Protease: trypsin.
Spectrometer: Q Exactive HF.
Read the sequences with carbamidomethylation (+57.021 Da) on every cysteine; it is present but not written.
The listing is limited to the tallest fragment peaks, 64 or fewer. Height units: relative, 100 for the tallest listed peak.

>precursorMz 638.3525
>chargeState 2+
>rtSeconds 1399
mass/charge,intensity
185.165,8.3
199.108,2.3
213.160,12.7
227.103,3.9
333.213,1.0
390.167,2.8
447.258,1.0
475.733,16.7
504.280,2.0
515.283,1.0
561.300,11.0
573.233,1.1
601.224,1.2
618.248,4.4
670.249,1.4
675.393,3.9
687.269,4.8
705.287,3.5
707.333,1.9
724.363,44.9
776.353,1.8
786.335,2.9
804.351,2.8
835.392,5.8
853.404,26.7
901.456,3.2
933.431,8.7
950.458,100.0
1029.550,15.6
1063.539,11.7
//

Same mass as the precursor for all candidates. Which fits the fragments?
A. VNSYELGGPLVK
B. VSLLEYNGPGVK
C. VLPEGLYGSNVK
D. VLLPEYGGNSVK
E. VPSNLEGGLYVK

Candidate D: VLLPEYGGNSVK.

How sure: near certain
Matched peaks: 185.165 is a2; 199.108 is PE-CO internal; 213.160 is b2; 227.103 is PE internal; 333.213 is y3; 390.167 is PEY internal; 447.258 is y4; 475.733 is y9^2+; 504.280 is y5; 561.300 is y6; 618.248 is PEYGGN internal; 707.333 is y7-NH3; 724.363 is y7; 835.392 is y8-H2O; 853.404 is y8; 933.431 is y9-NH3; 950.458 is y9; 1063.539 is y10